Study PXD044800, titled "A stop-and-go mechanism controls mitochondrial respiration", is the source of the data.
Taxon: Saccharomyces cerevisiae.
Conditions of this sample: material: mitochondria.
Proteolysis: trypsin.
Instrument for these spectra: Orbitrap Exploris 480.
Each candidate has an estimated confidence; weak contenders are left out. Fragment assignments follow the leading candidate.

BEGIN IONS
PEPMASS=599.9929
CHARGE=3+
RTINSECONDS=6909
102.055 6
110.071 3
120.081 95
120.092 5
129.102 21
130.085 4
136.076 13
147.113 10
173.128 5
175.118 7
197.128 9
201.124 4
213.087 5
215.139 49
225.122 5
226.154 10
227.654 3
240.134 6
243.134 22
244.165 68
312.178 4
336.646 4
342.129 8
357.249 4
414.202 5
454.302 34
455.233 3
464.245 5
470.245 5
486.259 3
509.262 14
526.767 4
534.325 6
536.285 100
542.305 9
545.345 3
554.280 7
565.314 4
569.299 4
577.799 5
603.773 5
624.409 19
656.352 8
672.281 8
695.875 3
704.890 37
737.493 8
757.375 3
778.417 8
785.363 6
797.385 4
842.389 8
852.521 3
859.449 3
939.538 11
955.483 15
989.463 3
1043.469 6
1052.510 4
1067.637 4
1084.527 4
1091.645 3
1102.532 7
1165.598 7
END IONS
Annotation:
mz,ion
120.081,imm. F
244.165,y2
215.139,a2
704.890,y13++
454.302,y4
243.134,b2
129.102,y1-H2O
624.409,y6
939.538,y9
226.154,y2-H2O
147.113,y1
672.281,internal-PDEKSD
842.389,b7-NH3
737.493,y7
342.129,internal-PDE
656.352,y12++
778.417,y14++
534.325,y10++
1043.469,b9-H2O
102.055,a1
213.087,internal-PD
225.122,b2-H2O
357.249,y3
130.085,y1-NH3
1067.637,y10
852.521,y8
227.654,y4++
695.875,y13-H2O++
Proposed peptide: ELFPDEKSDIGIPLPK
Assignment confidence: very high
Mods: none
Elemental formula: C83H132N18O26
Precursor error: +0.5 ppm
Backbone bonds with an ion: 12 of 15
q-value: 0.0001
Protein match: Probable electron transfer flavoprotein-ubiquinone oxidoreductase, mitochondrial (CIR2, Q08822)
Location: 121-136
Precursor neutral mass: 1796.957 Da